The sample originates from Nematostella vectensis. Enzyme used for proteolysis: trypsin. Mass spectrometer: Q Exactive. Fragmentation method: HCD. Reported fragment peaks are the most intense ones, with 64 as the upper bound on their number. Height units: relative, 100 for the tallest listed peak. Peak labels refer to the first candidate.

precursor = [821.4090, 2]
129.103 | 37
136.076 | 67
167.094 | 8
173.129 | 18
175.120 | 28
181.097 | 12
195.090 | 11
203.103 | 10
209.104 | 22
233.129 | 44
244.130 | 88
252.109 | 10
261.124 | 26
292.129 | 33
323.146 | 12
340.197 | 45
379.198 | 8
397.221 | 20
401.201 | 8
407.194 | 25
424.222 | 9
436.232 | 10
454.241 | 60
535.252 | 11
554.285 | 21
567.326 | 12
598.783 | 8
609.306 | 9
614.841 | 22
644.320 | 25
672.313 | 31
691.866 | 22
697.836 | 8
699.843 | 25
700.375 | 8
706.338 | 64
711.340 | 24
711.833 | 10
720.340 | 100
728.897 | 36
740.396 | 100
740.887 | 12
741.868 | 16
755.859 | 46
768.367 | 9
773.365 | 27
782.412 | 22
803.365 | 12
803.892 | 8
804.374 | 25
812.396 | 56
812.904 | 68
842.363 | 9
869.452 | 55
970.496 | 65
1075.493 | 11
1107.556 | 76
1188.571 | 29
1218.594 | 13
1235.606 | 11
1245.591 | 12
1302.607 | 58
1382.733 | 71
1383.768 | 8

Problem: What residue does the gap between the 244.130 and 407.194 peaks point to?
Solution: Observed difference: 163.064. Matching residue: tyrosine (Y). Residue mass: 163.063.

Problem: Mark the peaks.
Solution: y3 +HAI at 340.197, y4 +G at 397.221, y5 +G at 454.241, y6 +L at 567.326, y9 +GSA at 782.412, y10 +S at 869.452, y11 +T at 970.496, y12 +H at 1107.556, y12²⁺ at 554.285, y13 +Q at 1235.606, y14²⁺ +Y at 699.843, b3 +SGV at 244.130, b4 +Y at 407.194, b5 +Q at 535.252, b6 +H at 672.313, b7 +T at 773.365, b11 at 1075.493, b12 +L at 1188.571, b13 +G at 1245.591, b14 +G at 1302.607, b15²⁺ +H at 720.340, b16²⁺ +A at 755.859, y13-NH3 at 1218.594, y13-H2O²⁺ at 609.306, b15-H2O²⁺ at 711.340, b15-NH3²⁺ at 711.833, a4 at 379.198, a6 at 644.320, precursor-H2O²⁺ at 812.396, int(GH-CO) at 167.094, int(GH) at 195.090, int(HA) at 209.104, int(GGH) at 252.109, int(YQ) at 292.129, int(GGHA) at 323.146, Imm-Y at 136.076, precursor-H2O²⁺ iso1 at 812.904

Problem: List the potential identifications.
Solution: SGVYQHTSGSALGGHAI (confidence 99%)

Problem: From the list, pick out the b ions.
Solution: b3, b4, b5, b6, b7, b11, b12, b13, b14, b15 and b16.